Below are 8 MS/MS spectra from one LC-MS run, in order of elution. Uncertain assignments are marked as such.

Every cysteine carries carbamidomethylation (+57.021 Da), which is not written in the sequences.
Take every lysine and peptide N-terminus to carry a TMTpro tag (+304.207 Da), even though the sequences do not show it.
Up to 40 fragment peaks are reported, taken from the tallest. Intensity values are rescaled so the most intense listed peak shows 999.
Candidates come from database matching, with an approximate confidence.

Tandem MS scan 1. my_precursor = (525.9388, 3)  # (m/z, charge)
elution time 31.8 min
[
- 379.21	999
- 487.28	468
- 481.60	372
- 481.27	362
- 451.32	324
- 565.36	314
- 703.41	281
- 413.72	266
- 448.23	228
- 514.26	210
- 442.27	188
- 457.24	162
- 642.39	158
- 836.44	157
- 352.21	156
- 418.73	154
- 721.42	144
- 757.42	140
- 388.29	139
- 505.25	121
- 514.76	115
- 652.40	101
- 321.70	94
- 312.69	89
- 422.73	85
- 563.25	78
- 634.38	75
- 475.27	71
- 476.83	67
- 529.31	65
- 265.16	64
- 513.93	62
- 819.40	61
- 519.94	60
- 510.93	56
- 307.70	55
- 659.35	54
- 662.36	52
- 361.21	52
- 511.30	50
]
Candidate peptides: {"HSLDS(+79.97)SNK": 0.70, "HSLDSS(+79.97)NK": 0.30}
The site of the modification is ambiguous.
Ion assignments for the leading candidate: b4²⁺ 379.21; y1 451.32; y2 565.36; b5-H3PO4²⁺ 413.72; b7-H3PO4²⁺ 514.26; b1 442.27; b6-H3PO4²⁺ 457.24; b3 642.39; y5-H3PO4 836.44; y5-H3PO4²⁺ 418.73; y4-H3PO4 721.42; b4 757.42; y3 652.40; b3²⁺ 321.70; b3-H2O²⁺ 312.69; b7²⁺ 563.25; y3-H2O 634.38; y6-H3PO4²⁺ 475.27; b2 529.31; b2²⁺ 265.16; y4 819.40; precursor-H2O³⁺ 519.94; y4-H3PO4²⁺ 361.21; b2-H2O 511.30

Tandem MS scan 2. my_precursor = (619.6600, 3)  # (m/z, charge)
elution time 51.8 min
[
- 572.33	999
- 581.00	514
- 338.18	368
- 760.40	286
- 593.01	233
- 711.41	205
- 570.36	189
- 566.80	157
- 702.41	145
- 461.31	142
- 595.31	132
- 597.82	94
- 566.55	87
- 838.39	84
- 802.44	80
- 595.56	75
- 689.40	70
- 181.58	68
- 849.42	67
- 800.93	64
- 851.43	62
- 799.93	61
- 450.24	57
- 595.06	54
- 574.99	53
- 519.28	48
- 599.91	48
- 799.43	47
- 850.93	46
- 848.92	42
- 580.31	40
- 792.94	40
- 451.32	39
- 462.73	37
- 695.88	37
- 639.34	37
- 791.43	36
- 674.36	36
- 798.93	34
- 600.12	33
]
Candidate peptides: {"KTT(+79.97)EEIEYR": 0.75, "KT(+79.97)TEEIEYR": 0.25}
The site of the modification is ambiguous.
Ion assignments for the leading candidate: y2 338.18; b7²⁺ 760.40; b7-H3PO4²⁺ 711.41; b3-H3PO4²⁺ 461.31; y6 838.39; y4 580.31; b8-H3PO4²⁺ 792.94; b6²⁺ 695.88; b5²⁺ 639.34

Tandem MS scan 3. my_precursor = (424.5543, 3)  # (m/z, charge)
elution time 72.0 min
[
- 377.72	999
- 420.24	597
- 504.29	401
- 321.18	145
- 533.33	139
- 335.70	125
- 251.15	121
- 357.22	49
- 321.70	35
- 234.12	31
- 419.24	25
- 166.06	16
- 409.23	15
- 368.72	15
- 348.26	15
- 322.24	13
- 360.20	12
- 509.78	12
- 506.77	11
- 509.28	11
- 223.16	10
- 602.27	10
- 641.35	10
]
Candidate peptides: {"DIHFLS(+79.97)R": 0.90, "DIHFIS(+79.97)R": 0.05}
Mass alone cannot separate the I and L versions.
Modifications: phosphorylation on S6
Monoisotopic mass: 1270.6396 Da
Precursor mass error: +1.2 ppm
Ion assignments for the leading candidate: y6-H3PO4²⁺ 377.72; b1 420.24; y4-H3PO4 504.29; y5-H3PO4²⁺ 321.18; b2 533.33; b3²⁺ 335.70; internal IH 251.15; y3-H3PO4 357.22; b4²⁺ 409.23; internal IH-CO 223.16; y4 602.27; y5-H3PO4 641.35

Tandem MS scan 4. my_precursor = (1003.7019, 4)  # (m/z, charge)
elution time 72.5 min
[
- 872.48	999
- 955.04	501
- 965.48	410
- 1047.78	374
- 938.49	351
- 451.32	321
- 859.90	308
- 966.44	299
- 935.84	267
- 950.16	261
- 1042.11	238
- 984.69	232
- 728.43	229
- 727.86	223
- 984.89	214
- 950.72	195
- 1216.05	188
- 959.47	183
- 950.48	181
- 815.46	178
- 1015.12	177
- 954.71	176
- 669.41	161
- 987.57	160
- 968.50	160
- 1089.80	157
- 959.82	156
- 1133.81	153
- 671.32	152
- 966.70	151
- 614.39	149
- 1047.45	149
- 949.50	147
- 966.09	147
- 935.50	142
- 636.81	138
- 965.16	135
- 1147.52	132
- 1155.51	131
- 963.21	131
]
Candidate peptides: {"NIHMNDENS(+79.97)LMDNDGERNNSNNNIGSNYK": 0.50, "NIHMNDENSLMDNDGERNNS(+79.97)NNNIGSNYK": 0.35}
The site of the modification is ambiguous.
Ion assignments for the leading candidate: y5 872.48; b24³⁺ M+1 1047.78; y1 451.32; y3 728.43; b10-H3PO4²⁺ 727.86; y4 815.46; b3 669.41; b9-H3PO4²⁺ 671.32; y2 614.39; b24³⁺ 1047.45; b8²⁺ 636.81

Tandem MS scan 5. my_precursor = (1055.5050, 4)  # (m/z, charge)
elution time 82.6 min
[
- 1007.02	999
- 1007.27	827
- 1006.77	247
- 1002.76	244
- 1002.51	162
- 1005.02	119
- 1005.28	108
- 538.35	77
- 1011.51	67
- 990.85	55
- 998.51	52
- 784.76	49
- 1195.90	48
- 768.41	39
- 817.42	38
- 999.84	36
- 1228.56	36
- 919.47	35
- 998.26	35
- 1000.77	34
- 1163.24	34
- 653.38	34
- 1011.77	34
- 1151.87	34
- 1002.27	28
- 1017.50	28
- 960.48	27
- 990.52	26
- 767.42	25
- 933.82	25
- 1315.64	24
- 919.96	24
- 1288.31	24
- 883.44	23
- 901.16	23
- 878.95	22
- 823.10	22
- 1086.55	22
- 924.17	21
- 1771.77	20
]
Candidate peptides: {"IENEELNNVES(+79.97)DKYKS(+79.97)ENEDNDSK": 0.40, "IENEELNNVESDKY(+79.97)KS(+79.97)ENEDNDSK": 0.10, "IENEELNNVES(+79.97)DKY(+79.97)KSENEDNDSK": 0.10}
The site of the modification is ambiguous.
Ion assignments for the leading candidate: y2 538.35; b5 919.47; y3 653.38; y4 767.42

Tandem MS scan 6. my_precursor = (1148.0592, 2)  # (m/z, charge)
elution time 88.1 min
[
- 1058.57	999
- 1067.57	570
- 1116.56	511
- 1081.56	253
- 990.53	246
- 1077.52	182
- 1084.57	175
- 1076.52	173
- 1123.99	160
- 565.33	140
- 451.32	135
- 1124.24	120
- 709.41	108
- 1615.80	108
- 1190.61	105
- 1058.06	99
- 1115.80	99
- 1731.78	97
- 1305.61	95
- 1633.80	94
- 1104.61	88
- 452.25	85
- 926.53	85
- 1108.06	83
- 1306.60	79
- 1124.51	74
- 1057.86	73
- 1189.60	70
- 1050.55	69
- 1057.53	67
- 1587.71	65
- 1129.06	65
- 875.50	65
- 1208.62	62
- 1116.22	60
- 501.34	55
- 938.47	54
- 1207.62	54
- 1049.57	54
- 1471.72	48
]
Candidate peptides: {"M(+15.99)LPNVDISS(+79.97)NDEEK": 0.55, "M(+15.99)LPNVDIS(+79.97)SNDEEK": 0.45}
The site of the modification is ambiguous.
Ion assignments for the leading candidate: b6 990.53; b2 565.33; y1 451.32; y3 709.41; b1 452.25; b6-CH4SO 926.53; b5 875.50; y8-H3PO4 M+1 1208.62; b2-CH4SO 501.34; y5 938.47; y8-H3PO4 1207.62

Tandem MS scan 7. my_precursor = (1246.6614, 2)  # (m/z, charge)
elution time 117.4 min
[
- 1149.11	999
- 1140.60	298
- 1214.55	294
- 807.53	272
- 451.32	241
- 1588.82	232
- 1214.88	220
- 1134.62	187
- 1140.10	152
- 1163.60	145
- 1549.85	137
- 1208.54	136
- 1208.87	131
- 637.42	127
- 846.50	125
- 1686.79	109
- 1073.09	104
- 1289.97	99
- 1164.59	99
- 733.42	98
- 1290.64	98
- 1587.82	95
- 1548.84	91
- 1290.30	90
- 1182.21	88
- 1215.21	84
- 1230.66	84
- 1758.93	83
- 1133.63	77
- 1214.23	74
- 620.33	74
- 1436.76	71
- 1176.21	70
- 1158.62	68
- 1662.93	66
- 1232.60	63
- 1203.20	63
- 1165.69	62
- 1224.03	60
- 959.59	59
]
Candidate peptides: {"NSNIILSS(+79.97)DEIDGISVK": 0.50, "NSNIILS(+79.97)SDEIDGISVK": 0.45}
The site of the modification is ambiguous.
Ion assignments for the leading candidate: y5 807.53; y1 451.32; y12-H3PO4 M+1 1549.85; y3 637.42; b5 846.50; b4 733.42; b12-H3PO4 1587.82; y12-H3PO4 1548.84; b9-H3PO4 1230.66; b3 620.33; b6 959.59

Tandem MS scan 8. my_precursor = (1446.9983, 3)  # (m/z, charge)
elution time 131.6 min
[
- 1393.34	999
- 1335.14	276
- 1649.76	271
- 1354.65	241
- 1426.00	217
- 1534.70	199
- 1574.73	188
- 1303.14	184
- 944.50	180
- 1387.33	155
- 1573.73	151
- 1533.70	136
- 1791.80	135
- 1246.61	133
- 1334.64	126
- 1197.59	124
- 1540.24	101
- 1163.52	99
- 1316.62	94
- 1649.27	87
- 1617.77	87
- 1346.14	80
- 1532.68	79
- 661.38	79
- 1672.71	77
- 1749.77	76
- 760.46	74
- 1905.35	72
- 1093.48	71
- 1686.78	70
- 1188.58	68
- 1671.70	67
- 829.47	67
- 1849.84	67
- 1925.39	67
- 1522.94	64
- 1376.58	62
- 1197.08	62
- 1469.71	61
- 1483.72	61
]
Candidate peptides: {"QVEVS(+79.97)DNEEAADKEEEVTDEQLAFEM(+15.99)FEFAR": 0.90}
Modifications: phosphorylation on S5 and oxidation on M26
Monoisotopic mass: 4337.9696 Da
Precursor mass error: +0.8 ppm
Ion assignments: y19²⁺ M+1 1335.14; y25²⁺ M+1 1649.76; b19-H3PO4²⁺ 1354.65; y12 M+1 1534.70; b12-H3PO4 M+1 1574.73; b6-H3PO4 944.50; b12-H3PO4 1573.73; y12 1533.70; b17-H3PO4²⁺ 1246.61; y19²⁺ 1334.64; b16-H3PO4²⁺ M+1 1197.59; y9 1163.52; b9-H3PO4 1316.62; y25²⁺ 1649.27; b18²⁺ 1346.14; b3 661.38; b12 M+1 1672.71; y14 1749.77; b4 760.46; b12 1671.70; b5-H3PO4 829.47; b16-H3PO4²⁺ 1197.08; y12-CH4SO 1469.71

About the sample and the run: The biological material was derived from Plasmodium falciparum 3D7. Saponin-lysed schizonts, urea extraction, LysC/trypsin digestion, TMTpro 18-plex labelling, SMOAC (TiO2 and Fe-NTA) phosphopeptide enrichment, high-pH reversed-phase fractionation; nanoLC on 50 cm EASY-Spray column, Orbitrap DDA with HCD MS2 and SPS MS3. The sample: strain: 3D7; material: schizonts; treatment: compound 2 for 2 h then washout for 15 min; extract: phosphopeptides (SMOAC TiO2 and Fe-NTA), high pH reversed-phase fraction; tmt mix: PKG-GFP control, pkg T695A and pkg T695E lines (rapamycin treated), 3 biological x 2 technical replicates; fraction: 4. Enzymatic digestion was performed using trypsin. The measurements used Orbitrap Eclipse as the mass spectrometer and CID for fragmentation.